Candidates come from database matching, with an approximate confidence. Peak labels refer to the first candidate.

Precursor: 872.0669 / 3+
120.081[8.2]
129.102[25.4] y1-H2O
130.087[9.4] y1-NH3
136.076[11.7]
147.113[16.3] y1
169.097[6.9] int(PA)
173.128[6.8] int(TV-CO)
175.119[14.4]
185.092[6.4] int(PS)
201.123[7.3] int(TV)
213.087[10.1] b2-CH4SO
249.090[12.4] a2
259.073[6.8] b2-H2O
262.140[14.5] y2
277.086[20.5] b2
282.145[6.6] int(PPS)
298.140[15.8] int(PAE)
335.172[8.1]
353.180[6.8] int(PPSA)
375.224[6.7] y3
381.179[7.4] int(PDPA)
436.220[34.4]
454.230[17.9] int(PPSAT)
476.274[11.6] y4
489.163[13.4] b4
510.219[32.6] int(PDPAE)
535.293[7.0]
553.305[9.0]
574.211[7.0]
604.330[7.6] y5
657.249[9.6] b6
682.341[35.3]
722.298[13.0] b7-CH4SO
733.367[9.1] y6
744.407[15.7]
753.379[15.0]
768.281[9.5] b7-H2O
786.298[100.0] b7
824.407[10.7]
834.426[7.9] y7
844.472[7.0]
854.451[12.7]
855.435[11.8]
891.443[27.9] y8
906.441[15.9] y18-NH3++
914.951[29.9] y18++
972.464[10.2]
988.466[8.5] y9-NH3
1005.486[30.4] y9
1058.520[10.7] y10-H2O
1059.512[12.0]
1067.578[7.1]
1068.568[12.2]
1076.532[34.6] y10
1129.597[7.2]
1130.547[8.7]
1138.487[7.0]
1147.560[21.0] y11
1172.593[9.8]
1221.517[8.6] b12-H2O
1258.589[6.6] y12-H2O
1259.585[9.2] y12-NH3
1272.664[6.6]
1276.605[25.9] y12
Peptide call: M(+15.99)EPDPAEPPSATVEAANGTEQTLDK - 99%
Mods: oxidation on M1; Precursor mass error: +1.4 ppm; Cleavages seen: 16 of 24; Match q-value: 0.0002; Neutral mass: 2613.179 Da; Order not fixed by the main ion series: M1-E2, P3-D4, P5-A6, P8-V13

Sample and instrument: The sample: strain: H9c2. Digestion protease: trypsin. Spectra were acquired by HCD fragmentation.